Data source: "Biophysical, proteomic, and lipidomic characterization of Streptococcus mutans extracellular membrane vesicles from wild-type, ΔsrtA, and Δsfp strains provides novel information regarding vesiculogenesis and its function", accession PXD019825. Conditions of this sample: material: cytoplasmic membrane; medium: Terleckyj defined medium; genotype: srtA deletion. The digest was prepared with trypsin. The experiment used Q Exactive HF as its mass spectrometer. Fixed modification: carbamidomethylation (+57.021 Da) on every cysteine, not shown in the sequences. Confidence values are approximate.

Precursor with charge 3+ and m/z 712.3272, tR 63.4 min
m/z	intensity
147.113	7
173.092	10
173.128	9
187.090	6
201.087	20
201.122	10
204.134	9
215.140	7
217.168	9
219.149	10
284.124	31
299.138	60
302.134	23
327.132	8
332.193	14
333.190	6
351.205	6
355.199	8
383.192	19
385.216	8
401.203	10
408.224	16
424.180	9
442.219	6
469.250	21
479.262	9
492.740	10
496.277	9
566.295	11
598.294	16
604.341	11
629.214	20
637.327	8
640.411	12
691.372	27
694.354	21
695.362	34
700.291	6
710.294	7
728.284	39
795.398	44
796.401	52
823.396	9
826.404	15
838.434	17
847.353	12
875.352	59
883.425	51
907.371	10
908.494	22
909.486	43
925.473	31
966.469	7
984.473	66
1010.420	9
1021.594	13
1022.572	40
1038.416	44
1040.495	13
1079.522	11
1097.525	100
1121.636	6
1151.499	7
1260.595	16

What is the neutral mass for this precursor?
2133.960 Da; that is (m/z − 1.00728) times 3.

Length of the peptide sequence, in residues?
Residue count: 18.

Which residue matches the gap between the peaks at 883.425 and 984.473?
Difference 101.048, in line with threonine (T) (residue mass 101.048).

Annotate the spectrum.
y1 147.11, y3 332.19, y8(2+) 442.22, y4 469.25, y9(2+) 492.74, y5 598.29, b5 629.21, a6 700.29, b6 728.28, y7 826.40, a7 847.35, b7 875.35, y8 883.43, y9-18 966.47, y9 984.47, a8 1010.42, b8 1038.42, b9 1151.50

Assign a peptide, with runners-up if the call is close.
  MMNHDVFYLTGLDEHGQK (0.99)
Apparently also in the isolation window: AETVLITGASAGFGK/2 at m/z 711.39, with b2 201.09, y2 204.13, b3 302.13, y3 351.21, b4 401.20, y4 408.22, y5 479.26, y6 566.30, y7 637.33, y8 694.35, y9 795.40